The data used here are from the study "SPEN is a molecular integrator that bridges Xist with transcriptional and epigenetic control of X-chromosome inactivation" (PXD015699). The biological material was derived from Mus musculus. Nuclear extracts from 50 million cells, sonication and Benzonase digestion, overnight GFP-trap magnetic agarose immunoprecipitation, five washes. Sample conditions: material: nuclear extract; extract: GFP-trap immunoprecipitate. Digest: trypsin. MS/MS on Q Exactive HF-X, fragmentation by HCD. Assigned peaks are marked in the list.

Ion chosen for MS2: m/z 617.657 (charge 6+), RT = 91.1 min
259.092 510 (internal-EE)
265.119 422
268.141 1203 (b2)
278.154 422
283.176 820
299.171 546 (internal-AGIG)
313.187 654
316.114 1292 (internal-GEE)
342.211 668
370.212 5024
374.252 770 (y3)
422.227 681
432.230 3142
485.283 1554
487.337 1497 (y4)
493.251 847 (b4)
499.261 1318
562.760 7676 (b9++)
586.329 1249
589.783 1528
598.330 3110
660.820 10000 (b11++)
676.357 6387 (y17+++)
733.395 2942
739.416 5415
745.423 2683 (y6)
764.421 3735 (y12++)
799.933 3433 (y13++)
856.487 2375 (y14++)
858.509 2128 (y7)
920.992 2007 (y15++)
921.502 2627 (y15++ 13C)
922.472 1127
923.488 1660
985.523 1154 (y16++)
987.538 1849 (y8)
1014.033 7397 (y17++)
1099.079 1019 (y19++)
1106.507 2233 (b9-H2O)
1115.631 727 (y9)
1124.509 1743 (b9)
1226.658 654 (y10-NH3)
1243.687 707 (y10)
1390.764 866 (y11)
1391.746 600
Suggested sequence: (pyro)-QRPQWKDSDPVLAGIGEEIAHFQKELEELKAR
Confidence in the match: near certain, 99%
Next best: none
Elemental formula: C165H258N46O51
Calculated mass: 3699.9009 Da
Share of listed intensity explained: 68%
Cleavages seen: 19 of 31